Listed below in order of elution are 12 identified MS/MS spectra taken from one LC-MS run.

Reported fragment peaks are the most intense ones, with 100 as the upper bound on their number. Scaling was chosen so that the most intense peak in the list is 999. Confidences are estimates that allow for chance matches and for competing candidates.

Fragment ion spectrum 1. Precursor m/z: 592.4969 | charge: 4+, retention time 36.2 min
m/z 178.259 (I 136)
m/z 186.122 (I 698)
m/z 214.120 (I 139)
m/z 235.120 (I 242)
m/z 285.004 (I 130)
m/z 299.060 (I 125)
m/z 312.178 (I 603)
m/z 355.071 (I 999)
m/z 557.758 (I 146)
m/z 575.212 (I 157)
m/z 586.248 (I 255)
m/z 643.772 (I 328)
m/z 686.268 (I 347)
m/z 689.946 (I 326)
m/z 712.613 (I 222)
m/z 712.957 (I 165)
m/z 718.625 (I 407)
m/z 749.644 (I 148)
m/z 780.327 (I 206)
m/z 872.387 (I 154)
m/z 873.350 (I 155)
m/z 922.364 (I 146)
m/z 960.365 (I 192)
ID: NVPHGC[+71.0371]EGSEDNGQSDDKDHR
ID confidence: 0.90
Assignments: a2 = 186.122, b2 = 214.120, int(PH) = 235.120, y2 = 312.178, y10(2+) = 586.248, y11(2+) = 643.772, y18(3+) = 686.268, y19(3+) = 718.625, y14(2+) = 780.327, y7 = 872.387, y17(2+) = 960.365

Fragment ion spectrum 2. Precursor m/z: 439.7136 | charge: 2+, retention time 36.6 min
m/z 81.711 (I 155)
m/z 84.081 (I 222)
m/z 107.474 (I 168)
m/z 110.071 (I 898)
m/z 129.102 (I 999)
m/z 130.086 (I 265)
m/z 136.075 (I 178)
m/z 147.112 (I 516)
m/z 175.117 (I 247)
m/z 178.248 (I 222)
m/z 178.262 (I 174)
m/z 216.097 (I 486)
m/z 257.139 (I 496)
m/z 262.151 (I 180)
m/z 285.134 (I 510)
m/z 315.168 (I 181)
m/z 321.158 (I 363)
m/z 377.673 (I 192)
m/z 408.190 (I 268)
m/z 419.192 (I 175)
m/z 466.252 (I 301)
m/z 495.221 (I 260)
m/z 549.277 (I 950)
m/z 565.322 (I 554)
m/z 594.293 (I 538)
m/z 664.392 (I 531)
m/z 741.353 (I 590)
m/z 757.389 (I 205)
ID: HFVSSC[+71.0371]K
ID confidence: 0.90
Assignments: imm K-17 = 84.081, imm H = 110.071, y1-18 = 129.102, y1-17 = 130.086, y1 = 147.112, a2 = 257.139, b2 = 285.134, y2 = 321.158, y3 = 408.190, y4 = 495.221, y5 = 594.293, y6 = 741.353

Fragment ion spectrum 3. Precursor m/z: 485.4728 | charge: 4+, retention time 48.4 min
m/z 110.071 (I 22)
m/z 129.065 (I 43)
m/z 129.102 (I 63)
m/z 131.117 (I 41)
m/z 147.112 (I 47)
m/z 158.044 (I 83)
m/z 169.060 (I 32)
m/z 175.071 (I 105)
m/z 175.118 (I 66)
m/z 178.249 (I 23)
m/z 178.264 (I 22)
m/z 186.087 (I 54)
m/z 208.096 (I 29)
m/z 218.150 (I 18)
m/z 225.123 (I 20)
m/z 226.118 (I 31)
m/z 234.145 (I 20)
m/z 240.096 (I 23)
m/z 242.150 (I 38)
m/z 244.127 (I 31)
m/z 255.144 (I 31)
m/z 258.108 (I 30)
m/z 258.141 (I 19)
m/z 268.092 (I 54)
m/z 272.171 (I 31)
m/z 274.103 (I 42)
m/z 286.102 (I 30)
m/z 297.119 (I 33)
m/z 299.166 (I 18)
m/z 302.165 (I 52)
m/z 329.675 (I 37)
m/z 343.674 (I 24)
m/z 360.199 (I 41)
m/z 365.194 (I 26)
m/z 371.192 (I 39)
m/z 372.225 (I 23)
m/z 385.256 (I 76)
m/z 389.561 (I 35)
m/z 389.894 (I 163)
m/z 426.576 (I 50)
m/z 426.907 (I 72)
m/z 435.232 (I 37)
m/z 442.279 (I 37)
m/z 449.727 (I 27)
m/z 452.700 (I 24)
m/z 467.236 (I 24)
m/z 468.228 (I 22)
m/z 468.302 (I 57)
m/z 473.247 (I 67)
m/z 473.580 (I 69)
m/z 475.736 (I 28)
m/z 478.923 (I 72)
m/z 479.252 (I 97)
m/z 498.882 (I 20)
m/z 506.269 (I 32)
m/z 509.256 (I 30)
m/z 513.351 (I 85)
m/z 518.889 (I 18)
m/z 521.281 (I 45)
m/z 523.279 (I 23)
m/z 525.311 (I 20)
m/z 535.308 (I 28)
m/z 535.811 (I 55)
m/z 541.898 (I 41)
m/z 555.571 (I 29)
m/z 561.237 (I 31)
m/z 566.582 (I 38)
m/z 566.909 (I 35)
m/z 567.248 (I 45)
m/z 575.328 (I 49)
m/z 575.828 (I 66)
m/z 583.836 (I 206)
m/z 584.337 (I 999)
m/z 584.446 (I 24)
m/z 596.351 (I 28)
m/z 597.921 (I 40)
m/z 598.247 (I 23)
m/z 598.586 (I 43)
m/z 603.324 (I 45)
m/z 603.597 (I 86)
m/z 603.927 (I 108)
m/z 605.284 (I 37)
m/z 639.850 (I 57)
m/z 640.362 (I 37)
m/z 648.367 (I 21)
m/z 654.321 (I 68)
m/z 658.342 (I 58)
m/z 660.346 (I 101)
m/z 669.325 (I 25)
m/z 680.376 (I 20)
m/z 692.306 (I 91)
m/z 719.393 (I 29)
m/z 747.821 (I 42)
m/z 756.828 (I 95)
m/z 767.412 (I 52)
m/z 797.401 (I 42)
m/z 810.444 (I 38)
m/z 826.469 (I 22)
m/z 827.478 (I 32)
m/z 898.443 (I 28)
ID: LQGQEC[+71.0371]C[+71.0371]HTHGPAYPR
ID confidence: 0.90
Assignments: imm H = 110.071, y1 = 175.118, b2-17 = 225.123, b2 = 242.150, y2-17 = 255.144, y2 = 272.171, b3 = 299.166, y5(2+) = 302.165, y3 = 435.232, y8(2+) = 449.727, y4 = 506.269, y9-18(2+) = 509.256, y14(3+) = 566.582, y5 = 603.324, y10(2+) = 605.284, y6 = 660.346, y11(2+) = 692.306, y12-18(2+) = 747.821, y12(2+) = 756.828, y7 = 797.401, y8 = 898.443

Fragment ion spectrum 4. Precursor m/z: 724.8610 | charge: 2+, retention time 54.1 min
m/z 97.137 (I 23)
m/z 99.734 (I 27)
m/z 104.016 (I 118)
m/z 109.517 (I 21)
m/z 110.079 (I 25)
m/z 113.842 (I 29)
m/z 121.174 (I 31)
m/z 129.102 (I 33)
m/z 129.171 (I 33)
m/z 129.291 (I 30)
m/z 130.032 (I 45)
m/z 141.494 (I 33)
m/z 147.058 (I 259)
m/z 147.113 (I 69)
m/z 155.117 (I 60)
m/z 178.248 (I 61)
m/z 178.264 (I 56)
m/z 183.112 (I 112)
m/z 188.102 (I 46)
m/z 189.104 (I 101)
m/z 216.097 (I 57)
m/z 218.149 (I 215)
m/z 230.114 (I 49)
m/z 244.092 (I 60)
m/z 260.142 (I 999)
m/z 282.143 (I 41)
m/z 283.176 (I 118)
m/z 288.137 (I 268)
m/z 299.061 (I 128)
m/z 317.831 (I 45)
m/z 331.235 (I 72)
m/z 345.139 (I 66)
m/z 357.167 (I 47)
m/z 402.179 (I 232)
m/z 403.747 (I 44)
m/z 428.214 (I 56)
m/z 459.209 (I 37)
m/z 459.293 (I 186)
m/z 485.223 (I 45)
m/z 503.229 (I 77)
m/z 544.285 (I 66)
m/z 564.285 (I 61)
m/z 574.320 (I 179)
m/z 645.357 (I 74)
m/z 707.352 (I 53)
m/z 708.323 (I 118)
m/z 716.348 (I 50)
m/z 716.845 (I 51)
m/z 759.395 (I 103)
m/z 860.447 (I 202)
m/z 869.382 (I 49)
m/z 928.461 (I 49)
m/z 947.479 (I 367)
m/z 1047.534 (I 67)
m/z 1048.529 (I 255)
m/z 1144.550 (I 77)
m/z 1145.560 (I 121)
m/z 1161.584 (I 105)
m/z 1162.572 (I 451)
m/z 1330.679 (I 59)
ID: C[+71.0371]LNTSTNANGAIAK
ID confidence: 0.90
Assignments: y1-18 = 129.102, a1 = 147.058, y1 = 147.113, int(NT-28) = 188.102, int(NT) = 216.097, y2 = 218.149, a2 = 260.142, b2 = 288.137, y3 = 331.235, b3 = 402.179, y5 = 459.293, b4-18 = 485.223, b4 = 503.229, precursor-17(2+) = 716.348, precursor-17(2+) 13C = 716.845, y11 = 1047.534, y12-17 = 1144.550, y12 = 1161.584

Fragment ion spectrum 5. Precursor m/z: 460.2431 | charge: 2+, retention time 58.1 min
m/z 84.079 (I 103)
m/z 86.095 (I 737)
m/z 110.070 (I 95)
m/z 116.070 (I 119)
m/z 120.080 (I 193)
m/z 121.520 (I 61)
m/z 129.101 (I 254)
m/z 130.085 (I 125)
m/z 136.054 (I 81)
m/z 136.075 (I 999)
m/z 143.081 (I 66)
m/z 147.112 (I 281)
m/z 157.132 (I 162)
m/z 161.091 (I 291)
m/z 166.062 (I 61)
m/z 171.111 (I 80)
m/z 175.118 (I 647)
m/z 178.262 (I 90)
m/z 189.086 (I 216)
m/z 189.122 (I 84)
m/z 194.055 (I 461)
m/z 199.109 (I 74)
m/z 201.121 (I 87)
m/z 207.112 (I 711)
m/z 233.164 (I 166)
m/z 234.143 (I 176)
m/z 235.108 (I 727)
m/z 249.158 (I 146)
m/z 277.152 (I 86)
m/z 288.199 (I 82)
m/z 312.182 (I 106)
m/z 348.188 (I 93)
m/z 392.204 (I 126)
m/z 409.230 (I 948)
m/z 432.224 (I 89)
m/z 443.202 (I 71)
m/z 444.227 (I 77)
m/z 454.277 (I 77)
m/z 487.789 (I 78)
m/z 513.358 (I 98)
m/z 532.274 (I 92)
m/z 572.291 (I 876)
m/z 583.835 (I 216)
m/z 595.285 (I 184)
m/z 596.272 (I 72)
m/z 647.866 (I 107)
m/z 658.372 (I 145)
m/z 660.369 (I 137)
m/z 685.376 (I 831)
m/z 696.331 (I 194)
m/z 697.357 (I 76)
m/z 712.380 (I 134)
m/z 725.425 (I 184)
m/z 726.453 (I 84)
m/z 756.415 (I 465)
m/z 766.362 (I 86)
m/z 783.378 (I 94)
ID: YAIYPHR
ID confidence: 0.99
PTMs: none
Assignments: imm L/I = 86.095, imm H = 110.070, imm Y = 136.075, y1 = 175.118, a2 = 207.112, b2 = 235.108, int(IY-28) = 249.158, int(IY) = 277.152, y2 = 312.182, b3 = 348.188, y3-17 = 392.204, y3 = 409.230, y4 = 572.291, y5 = 685.376, y6 = 756.415

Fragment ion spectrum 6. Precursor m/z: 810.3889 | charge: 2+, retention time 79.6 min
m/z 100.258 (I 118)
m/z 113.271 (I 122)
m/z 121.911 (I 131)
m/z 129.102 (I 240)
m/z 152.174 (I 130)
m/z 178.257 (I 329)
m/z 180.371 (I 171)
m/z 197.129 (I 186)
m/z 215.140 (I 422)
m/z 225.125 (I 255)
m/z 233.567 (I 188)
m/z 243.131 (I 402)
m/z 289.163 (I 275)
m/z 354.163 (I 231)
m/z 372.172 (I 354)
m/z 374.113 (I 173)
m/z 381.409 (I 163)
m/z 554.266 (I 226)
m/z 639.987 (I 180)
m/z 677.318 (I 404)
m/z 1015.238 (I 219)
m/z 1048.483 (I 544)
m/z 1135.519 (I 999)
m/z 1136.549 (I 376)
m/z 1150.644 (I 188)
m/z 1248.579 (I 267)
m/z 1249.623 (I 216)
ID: ELEISGNSIC[+71.0371]VDNR
ID confidence: 0.90
Assignments: a2 = 215.140, b2-18 = 225.125, b2 = 243.131, y2 = 289.163, b3-18 = 354.163, b3 = 372.172, y9 = 1048.483, y10 = 1135.519, y11 = 1248.579

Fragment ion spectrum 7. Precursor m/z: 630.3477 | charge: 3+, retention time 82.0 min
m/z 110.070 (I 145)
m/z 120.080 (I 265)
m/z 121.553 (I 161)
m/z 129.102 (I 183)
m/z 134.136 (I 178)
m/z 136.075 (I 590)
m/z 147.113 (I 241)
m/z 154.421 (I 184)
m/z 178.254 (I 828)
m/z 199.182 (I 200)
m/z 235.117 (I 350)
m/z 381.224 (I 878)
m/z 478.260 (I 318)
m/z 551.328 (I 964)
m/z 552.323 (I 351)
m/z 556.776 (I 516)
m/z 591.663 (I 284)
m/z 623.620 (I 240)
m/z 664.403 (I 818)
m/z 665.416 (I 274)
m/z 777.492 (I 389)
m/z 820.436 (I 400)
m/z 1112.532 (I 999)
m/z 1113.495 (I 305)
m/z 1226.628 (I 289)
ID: SPILHNTGYEILGLPHK
ID confidence: 0.90
PTMs: none
Assignments: imm H = 110.070, y1-18 = 129.102, imm Y = 136.075, y1 = 147.113, int(PH) = 235.117, y3 = 381.224, y5 = 551.328, b10(2+) = 556.776, y6 = 664.403, y7 = 777.492, b8 = 820.436, b10 = 1112.532

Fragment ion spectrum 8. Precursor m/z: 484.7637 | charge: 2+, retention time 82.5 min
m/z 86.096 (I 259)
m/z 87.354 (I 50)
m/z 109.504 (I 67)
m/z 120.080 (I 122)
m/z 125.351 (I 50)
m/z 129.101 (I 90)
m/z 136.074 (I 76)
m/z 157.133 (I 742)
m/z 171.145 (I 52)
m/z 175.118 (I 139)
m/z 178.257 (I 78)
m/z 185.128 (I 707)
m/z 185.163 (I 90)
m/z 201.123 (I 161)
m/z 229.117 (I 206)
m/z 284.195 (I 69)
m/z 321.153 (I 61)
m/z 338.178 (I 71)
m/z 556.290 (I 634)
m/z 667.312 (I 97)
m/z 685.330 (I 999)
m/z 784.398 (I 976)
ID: ALVEAFYR
ID confidence: 0.99
PTMs: none
Assignments: imm L/I = 86.096, imm F = 120.080, imm Y = 136.074, a2 = 157.133, y1 = 175.118, b2 = 185.128, int(VE-28) = 201.123, int(VE) = 229.117, b3 = 284.195, y2-17 = 321.153, y2 = 338.178, y4 = 556.290, y5-18 = 667.312, y5 = 685.330, y6 = 784.398

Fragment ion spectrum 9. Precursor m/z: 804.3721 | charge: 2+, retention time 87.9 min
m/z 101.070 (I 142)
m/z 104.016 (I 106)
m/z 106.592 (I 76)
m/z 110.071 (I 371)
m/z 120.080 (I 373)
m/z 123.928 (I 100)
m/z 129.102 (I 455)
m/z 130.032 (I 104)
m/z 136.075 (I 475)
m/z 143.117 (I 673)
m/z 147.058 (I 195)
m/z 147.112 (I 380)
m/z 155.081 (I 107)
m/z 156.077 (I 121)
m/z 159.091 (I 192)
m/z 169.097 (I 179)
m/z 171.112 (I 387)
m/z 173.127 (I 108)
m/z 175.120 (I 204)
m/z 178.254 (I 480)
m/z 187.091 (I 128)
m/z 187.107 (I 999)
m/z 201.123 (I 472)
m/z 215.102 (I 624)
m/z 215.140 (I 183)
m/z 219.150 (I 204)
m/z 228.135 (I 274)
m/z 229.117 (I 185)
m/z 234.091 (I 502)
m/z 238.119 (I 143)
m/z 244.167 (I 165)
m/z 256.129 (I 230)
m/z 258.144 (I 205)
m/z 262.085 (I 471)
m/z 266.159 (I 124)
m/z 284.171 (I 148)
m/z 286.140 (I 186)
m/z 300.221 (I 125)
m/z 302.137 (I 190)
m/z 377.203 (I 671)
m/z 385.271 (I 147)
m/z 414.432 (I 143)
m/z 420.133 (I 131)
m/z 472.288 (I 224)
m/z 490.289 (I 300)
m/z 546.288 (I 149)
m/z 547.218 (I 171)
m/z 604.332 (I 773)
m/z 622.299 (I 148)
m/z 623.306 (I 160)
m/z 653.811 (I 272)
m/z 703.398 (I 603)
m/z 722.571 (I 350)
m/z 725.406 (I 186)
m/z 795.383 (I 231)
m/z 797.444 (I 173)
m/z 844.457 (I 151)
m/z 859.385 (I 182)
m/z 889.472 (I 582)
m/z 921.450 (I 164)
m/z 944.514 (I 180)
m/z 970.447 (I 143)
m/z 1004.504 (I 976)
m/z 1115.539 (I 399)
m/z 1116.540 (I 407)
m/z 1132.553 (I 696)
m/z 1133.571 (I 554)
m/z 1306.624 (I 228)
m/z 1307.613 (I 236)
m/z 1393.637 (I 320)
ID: DVSC[+71.0371]QDWVNLTEK
ID confidence: 0.90
Assignments: imm Q = 101.070, y1-18 = 129.102, y1 = 147.112, imm W = 159.091, a2 = 187.107, b2 = 215.102, int(LT) = 215.140, int(NL) = 228.135, int(SC[+71.0371]-28) = 234.091, y2-18 = 258.144, int(SC[+71.0371]) = 262.085, b3 = 302.137, y3 = 377.203, y4 = 490.289, y5 = 604.332, y10(2+) = 653.811, y6 = 703.398, precursor-18(2+) = 795.383, y7 = 889.472, y8 = 1004.504, y9-17 = 1115.539, y9-17 13C = 1116.540, y9 = 1132.553, y10 = 1306.624, y11 = 1393.637

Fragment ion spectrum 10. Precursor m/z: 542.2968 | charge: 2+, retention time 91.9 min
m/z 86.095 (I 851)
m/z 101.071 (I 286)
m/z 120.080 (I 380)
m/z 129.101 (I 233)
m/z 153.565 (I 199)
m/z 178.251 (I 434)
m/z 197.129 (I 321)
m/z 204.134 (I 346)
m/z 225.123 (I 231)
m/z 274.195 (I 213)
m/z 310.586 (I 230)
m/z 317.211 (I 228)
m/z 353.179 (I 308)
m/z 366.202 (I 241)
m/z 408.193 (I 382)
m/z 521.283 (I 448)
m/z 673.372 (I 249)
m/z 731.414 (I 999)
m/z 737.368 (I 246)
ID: [-17.0265]-QLQPILC[+71.0371]SK
ID confidence: 0.90
Assignments: imm L/I = 86.095, imm Q = 101.071, y1-18 = 129.101, a2 = 197.129, b2 = 225.123, b3 = 353.179, y3 = 408.193, y4 = 521.283, y6 = 731.414

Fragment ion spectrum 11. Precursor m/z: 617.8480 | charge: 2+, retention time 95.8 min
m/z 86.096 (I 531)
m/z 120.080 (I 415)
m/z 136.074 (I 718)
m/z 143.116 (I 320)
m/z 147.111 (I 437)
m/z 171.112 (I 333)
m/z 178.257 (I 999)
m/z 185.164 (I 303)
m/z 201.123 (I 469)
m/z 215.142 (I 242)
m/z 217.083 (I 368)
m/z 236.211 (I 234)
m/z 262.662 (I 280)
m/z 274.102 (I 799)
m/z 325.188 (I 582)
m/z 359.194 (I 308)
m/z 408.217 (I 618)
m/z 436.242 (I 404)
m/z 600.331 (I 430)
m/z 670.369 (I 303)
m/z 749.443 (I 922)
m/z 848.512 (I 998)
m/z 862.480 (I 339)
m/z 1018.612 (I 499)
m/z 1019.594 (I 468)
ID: TDGLVSLLTTSK
ID confidence: 0.99
PTMs: none
Assignments: imm L/I = 86.096, y1 = 147.111, int(GL) = 171.112, int(SL) = 201.123, int(LT) = 215.142, b2 = 217.083, b3 = 274.102, y4 = 436.242, y7 = 749.443, y8 = 848.512, y10 = 1018.612

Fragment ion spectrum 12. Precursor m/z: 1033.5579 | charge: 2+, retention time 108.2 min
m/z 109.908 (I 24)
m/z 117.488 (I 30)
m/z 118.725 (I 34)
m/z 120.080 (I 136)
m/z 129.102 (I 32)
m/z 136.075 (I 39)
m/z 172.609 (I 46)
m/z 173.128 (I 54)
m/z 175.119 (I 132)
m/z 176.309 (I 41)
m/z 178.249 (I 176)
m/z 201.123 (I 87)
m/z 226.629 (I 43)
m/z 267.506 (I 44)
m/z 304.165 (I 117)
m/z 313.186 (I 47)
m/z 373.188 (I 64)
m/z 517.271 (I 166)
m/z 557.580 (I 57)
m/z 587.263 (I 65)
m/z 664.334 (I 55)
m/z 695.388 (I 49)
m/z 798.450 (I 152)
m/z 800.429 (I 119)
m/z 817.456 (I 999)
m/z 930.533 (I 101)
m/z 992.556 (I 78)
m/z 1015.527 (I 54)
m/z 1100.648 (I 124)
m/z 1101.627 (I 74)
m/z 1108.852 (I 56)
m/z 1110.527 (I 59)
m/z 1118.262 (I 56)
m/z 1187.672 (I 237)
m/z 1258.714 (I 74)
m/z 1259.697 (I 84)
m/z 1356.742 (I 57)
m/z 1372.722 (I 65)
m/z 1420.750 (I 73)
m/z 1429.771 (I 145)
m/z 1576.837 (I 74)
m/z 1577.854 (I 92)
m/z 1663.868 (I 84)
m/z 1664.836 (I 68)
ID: GVFVSFGNASGLIPPFSITR
ID confidence: 0.99
PTMs: none
Assignments: imm F = 120.080, a2 = 129.102, int(SI-28) = 173.128, y1 = 175.119, int(SI) = 201.123, b3 = 304.165, y7-17 = 800.429, y7 = 817.456, y8 = 930.533, y10 = 1100.648, y11 = 1187.672, y12 = 1258.714, y14 = 1429.771, y15 = 1576.837, y15 13C = 1577.854, y16 = 1663.868

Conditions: Yeast (Saccharomyces cerevisiae) strains expressing HA-tagged Tom40 or a Tom40-18 variant were compared with a pdr5-deletion strain carrying the empty p426-ADH vector, four replicates each. The design likely probes proteins associated with the mitochondrial outer membrane translocase Tom40. Sample details: organism: Saccharomyces cerevisiae. The digesting enzyme was trypsin. MS2 fragmentation method: HCD.